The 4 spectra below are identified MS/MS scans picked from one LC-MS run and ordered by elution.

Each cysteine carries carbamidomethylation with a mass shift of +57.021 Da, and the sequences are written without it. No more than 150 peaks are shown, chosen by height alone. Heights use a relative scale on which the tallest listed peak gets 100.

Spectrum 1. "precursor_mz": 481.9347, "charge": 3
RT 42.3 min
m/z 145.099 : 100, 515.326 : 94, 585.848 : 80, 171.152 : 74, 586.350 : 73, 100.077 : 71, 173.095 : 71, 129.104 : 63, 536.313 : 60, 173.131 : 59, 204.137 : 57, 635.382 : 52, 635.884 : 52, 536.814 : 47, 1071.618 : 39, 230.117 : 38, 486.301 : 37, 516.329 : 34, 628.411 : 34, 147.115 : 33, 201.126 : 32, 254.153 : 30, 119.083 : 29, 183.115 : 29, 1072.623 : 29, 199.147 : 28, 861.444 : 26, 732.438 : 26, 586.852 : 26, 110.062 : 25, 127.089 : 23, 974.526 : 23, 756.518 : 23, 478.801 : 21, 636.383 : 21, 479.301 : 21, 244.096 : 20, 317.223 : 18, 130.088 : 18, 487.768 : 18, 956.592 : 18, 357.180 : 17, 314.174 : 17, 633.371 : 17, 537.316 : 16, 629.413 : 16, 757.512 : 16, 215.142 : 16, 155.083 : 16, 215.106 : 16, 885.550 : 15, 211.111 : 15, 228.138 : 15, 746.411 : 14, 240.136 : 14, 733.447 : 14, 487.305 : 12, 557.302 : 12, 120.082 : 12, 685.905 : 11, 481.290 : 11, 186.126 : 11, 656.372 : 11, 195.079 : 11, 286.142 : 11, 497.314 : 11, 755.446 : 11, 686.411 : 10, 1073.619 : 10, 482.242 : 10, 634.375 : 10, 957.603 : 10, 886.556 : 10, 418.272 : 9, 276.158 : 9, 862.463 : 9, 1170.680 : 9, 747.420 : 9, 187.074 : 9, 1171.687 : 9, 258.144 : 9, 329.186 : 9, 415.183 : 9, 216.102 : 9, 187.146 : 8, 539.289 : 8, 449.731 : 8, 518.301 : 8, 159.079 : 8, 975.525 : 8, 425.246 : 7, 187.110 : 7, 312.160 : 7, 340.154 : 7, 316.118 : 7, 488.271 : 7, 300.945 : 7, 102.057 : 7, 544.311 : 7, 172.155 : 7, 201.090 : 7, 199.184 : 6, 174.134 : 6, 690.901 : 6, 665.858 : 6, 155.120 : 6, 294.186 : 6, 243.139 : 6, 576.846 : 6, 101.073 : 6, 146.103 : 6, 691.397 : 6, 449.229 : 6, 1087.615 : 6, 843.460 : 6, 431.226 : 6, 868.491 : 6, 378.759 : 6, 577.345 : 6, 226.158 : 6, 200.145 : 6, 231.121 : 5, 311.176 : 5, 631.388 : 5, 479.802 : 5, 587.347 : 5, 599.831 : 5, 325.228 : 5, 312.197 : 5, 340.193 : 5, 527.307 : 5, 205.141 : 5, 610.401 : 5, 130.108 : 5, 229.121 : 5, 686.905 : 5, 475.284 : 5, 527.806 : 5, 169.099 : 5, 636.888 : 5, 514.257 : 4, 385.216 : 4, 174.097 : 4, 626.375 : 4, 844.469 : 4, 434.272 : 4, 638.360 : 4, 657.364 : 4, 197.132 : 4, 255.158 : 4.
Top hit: LNEIIDDLNKEK
Conf.: fairly confident, 90%
PTMs: none; Calculated mass: 1442.7617 Da; Mass error: +14.2 ppm; Cleavages seen: 10 of 11
Annotated peaks: 102.057 (Imm-E), 129.104 (y1-H2O), 130.088 (y1-NH3), 130.108 (y1-H2O isotope), 147.115 (y1), 200.145 (a2), 211.111 (b2-NH3), 228.138 (b2), 276.158 (y2), 329.186 (a3), 340.154 (b3-NH3), 357.180 (b3), 431.226 (y7++), 487.768 (y8++), 488.271 (y8++ isotope), 518.301 (y4), 544.311 (y9++), 599.831 (y10-H2O++), 631.388 (y5), 665.858 (y11++), 746.411 (y6), 747.420 (y6 isotope), 861.444 (y7), 974.526 (y8), 975.525 (y8 isotope), 1087.615 (y9)
Likely interfering peptide: ATVVDAEKLPTLGK (3+), giving 173.095 (b2), 204.137 (y2), 317.223 (y3), 418.272 (y4), 515.326 (y5), 557.302 (b6), 628.411 (y6), 885.550 (y8), 956.592 (y9), 1071.618 (y10)

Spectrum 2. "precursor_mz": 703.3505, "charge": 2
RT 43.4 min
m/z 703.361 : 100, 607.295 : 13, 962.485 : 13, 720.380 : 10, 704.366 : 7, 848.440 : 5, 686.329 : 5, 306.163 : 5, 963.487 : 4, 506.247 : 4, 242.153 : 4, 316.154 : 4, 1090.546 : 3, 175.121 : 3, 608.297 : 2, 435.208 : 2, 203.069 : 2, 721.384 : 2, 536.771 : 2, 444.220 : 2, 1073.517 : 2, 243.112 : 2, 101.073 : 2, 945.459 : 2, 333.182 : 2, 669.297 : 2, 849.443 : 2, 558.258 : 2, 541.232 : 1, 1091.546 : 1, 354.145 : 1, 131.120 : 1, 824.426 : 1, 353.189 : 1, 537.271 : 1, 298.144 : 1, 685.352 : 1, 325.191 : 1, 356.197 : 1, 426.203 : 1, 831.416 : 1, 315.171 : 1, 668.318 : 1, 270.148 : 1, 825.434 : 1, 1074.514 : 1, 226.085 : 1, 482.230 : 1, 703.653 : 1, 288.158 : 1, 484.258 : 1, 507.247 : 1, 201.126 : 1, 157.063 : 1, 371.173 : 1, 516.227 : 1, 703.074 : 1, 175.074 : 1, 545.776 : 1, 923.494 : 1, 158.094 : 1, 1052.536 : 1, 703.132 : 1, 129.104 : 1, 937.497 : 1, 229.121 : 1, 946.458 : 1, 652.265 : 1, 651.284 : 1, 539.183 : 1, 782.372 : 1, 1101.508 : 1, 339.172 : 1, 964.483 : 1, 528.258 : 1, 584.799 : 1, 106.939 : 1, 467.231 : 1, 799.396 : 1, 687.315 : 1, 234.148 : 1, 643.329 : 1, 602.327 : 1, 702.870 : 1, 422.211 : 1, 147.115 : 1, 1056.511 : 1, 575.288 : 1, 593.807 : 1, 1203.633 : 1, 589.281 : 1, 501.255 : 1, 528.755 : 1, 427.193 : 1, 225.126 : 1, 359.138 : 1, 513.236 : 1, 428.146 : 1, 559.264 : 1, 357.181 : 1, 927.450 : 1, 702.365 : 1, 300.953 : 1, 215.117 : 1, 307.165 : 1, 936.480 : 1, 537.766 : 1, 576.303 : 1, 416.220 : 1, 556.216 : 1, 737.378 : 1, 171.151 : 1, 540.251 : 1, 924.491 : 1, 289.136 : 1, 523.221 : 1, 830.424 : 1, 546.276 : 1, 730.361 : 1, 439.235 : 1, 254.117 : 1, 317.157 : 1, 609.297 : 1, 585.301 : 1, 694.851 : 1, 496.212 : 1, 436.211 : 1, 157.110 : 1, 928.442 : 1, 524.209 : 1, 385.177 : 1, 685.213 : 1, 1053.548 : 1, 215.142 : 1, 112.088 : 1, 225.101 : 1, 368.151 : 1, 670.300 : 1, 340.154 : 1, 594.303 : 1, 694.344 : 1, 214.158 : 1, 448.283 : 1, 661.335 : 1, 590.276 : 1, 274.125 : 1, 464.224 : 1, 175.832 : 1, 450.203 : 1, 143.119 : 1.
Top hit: SDLQNQITAEMR
Conf.: confident, 99%
PTMs: none; Calculated mass: 1404.6667 Da; Mass error: +14.0 ppm; Cleavages seen: 10 of 11
Annotated peaks: 101.073 (Imm-Q), 112.088 (Imm-R-NH3), 157.110 (y1-H2O), 158.094 (y1-NH3), 175.074 (a2), 175.121 (y1), 201.126 (DL-CO internal), 203.069 (b2), 214.158 (LQ-CO internal), 215.117 (QN-CO internal), 215.142 (IT internal), 229.121 (DL internal), 242.153 (LQ internal), 243.112 (QN internal), 288.158 (a3), 289.136 (y2-NH3), 298.144 (b3-H2O), 306.163 (y2), 307.165 (y2 isotope), 316.154 (b3), 317.157 (b3 isotope), 356.197 (LQN internal), 357.181 (DLQ internal), 371.173 (QNQ internal), 416.220 (a4), 426.203 (b4-H2O), 427.193 (b4-NH3), 435.208 (y3), 436.211 (y3 isotope), 444.220 (b4), 484.258 (LQNQ internal), 506.247 (y4), 507.247 (y4 isotope), 536.771 (y9-H2O++), 537.271 (y9-H2O++ isotope), 540.251 (b5-H2O), 541.232 (b5-NH3), 545.776 (y9++), 546.276 (y9++ isotope), 558.258 (b5), 559.264 (b5 isotope), 589.281 (y5-H2O), 593.807 (y10-NH3++), 607.295 (y5), 608.297 (y5 isotope), 609.297 (y5 2nd isotope), 669.297 (b6-NH3), 670.300 (b6-NH3 isotope), 694.344 (p-H2O++), 694.851 (p-H2O++ isotope), 720.380 (y6), 721.384 (y6 isotope), 782.372 (b7-NH3), 830.424 (y7-H2O), 831.416 (y7-NH3), 848.440 (y7), 849.443 (y7 isotope), 945.459 (y8-NH3), 946.458 (y8-NH3 isotope), 962.485 (y8), 963.487 (y8 isotope), 964.483 (y8 2nd isotope), 1073.517 (y9-NH3), 1074.514 (y9-NH3 isotope), 1090.546 (y9), 1091.546 (y9 isotope), 1203.633 (y10)

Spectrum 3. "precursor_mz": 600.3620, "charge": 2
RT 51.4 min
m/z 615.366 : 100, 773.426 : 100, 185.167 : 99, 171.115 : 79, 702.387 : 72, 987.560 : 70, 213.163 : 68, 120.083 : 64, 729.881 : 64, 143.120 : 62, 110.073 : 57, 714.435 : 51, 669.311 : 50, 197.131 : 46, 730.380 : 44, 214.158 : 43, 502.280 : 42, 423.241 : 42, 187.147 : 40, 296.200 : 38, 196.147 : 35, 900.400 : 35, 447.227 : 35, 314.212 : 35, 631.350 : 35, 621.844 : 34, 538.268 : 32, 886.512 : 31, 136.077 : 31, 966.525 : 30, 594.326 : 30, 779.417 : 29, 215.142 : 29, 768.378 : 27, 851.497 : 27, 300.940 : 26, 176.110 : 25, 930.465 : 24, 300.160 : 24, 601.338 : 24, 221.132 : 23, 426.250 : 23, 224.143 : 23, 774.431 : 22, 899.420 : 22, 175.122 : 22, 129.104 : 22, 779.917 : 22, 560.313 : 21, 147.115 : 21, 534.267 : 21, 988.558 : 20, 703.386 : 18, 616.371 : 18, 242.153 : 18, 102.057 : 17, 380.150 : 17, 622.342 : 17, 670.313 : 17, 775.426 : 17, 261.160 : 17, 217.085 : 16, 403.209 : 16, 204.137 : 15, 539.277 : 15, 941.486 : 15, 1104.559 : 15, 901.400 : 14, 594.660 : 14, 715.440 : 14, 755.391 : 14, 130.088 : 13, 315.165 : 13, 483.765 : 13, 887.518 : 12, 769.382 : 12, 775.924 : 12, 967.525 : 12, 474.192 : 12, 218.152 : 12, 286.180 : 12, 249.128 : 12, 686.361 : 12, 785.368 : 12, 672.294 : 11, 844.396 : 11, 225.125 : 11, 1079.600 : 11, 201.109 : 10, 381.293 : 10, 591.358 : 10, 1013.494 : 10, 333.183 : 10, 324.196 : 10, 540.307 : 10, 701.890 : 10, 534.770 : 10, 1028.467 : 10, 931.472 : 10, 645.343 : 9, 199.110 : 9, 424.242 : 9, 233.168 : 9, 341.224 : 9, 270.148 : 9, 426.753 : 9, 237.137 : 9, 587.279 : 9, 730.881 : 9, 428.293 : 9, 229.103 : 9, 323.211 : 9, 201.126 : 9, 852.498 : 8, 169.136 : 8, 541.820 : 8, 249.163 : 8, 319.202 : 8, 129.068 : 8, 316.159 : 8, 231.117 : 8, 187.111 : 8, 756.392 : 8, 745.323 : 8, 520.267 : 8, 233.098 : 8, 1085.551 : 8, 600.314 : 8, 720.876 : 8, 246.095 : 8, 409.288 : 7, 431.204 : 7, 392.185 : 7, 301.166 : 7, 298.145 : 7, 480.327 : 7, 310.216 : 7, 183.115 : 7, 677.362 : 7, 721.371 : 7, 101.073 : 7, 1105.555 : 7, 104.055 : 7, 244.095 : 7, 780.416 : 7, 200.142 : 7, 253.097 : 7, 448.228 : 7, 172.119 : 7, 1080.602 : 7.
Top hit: VLTLAAALNEGK
Conf.: confident, 99%
PTMs: none; Calculated mass: 1198.6921 Da; Mass error: +14.4 ppm; Cleavages seen: 10 of 11
Annotated peaks: 102.057 (Imm-E), 129.104 (y1-H2O), 130.088 (y1-NH3), 147.115 (y1), 185.167 (a2), 187.111 (y2-NH3), 204.137 (y2), 213.163 (b2), 286.180 (TLA internal), 296.200 (b3-H2O), 314.212 (b3), 316.159 (y3-NH3), 333.183 (y3), 409.288 (b4-H2O), 447.227 (y4), 448.228 (y4 isotope), 480.327 (b5-H2O), 541.820 (y11-H2O++), 560.313 (y5), 591.358 (p-H2O++), 631.350 (y6), 702.387 (y7), 703.386 (y7 isotope), 773.426 (y8), 774.431 (y8 isotope), 886.512 (y9), 887.518 (y9 isotope), 987.560 (y10), 988.558 (y10 isotope)
Likely interfering peptide: QLVSEYLDHVIVNNR (3+), giving 175.122 (y1), 242.153 (b2), 341.224 (b3), 403.209 (y3), 502.280 (y4), 615.366 (y5), 714.435 (y6), 851.497 (y7), 966.525 (y8)

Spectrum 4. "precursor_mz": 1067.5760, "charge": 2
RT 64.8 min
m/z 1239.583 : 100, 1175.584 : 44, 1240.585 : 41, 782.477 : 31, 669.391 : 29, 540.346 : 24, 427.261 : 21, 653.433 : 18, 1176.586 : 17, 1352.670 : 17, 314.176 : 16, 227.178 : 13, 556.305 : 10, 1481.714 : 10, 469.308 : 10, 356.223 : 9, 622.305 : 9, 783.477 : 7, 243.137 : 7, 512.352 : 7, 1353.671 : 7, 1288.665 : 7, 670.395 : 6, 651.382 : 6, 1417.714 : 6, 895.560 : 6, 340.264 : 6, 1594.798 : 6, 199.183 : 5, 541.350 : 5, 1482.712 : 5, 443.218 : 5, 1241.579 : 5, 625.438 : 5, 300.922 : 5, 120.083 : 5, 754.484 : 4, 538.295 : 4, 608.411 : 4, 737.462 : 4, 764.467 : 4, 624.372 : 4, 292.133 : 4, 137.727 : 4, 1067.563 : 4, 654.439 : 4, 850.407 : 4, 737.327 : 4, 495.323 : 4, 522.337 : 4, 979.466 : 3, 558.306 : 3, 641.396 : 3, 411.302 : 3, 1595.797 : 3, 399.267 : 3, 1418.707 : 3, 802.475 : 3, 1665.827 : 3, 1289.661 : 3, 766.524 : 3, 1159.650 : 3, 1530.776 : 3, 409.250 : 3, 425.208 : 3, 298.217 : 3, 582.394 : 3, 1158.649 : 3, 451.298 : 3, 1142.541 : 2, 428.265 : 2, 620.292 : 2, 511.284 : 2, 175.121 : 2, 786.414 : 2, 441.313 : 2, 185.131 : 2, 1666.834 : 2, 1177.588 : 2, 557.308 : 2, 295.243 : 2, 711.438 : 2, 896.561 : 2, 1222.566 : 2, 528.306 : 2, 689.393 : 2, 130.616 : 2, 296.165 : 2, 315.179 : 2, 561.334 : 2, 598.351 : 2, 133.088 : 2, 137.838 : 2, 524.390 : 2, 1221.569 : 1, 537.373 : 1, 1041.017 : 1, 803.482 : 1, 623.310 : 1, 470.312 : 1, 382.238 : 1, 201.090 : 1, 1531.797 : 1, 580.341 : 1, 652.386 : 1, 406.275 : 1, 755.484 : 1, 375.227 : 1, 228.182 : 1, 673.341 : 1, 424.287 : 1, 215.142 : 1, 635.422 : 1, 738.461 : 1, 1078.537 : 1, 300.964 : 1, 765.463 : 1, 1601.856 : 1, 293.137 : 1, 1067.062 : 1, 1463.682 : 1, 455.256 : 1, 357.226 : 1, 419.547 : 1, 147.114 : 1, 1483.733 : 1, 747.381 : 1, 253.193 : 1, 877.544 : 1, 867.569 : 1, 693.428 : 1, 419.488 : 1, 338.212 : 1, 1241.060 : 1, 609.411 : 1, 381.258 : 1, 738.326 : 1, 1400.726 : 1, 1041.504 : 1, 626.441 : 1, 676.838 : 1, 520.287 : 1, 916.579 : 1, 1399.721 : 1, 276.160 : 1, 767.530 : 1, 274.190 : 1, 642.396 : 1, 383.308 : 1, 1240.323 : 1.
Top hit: LLLEALEIPYEIDSNM(+15.99)VR
Conf.: confident, 99%
PTMs: oxidation on M16; Calculated mass: 2133.1028 Da; Mass error: +16.2 ppm; Cleavages seen: 11 of 17
Annotated peaks: 175.121 (y1), 185.131 (AL internal), 199.183 (a2), 201.090 (EA internal), 215.142 (LE-CO internal), 227.178 (b2), 228.182 (b2 isotope), 243.137 (LE internal), 274.190 (y2), 296.165 (LEA-H2O internal), 314.176 (LEA internal), 315.179 (LEA internal isotope), 338.212 (LLE-H2O internal), 340.264 (b3), 356.223 (LLE internal), 357.226 (LLE internal isotope), 427.261 (LLEA internal), 428.265 (LLEA internal isotope), 441.313 (a4), 443.218 (EALE internal), 451.298 (b4-H2O), 469.308 (b4), 470.312 (b4 isotope), 512.352 (a5), 522.337 (b5-H2O), 540.346 (b5), 541.350 (b5 isotope), 558.306 (y5-CH4SO), 620.292 (y10++), 622.305 (y5), 623.310 (y5 isotope), 625.438 (a6), 626.441 (a6 isotope), 635.422 (b6-H2O), 653.433 (b6), 654.439 (b6 isotope), 676.838 (y11++), 754.484 (a7), 755.484 (a7 isotope), 764.467 (b7-H2O), 782.477 (b7), 783.477 (b7 isotope), 867.569 (a8), 877.544 (b8-H2O), 895.560 (b8), 896.561 (b8 isotope), 979.466 (y8), 1078.537 (y9-CH4SO), 1175.584 (y10-CH4SO), 1176.586 (y10-CH4SO isotope), 1177.588 (y10-CH4SO 2nd isotope), 1221.569 (y10-H2O), 1222.566 (y10-NH3), 1239.583 (y10), 1240.585 (y10 isotope), 1241.579 (y10 2nd isotope), 1288.665 (y11-CH4SO), 1289.661 (y11-CH4SO isotope), 1352.670 (y11), 1353.671 (y11 isotope), 1417.714 (y12-CH4SO), 1418.707 (y12-CH4SO isotope), 1481.714 (y12), 1482.712 (y12 isotope), 1594.798 (y13), 1595.797 (y13 isotope), 1665.827 (y14), 1666.834 (y14 isotope)

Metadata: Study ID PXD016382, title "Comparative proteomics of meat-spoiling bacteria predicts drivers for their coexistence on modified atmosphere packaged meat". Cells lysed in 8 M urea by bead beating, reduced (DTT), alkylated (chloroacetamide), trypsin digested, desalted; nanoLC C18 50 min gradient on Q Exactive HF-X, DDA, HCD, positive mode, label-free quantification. Recorded for this sample: material: bacterial cells; medium: meat simulation medium; time: exponential growth phase. Digestion protease: trypsin. Peptides were fragmented with HCD and the spectra were recorded on Q Exactive HF-X.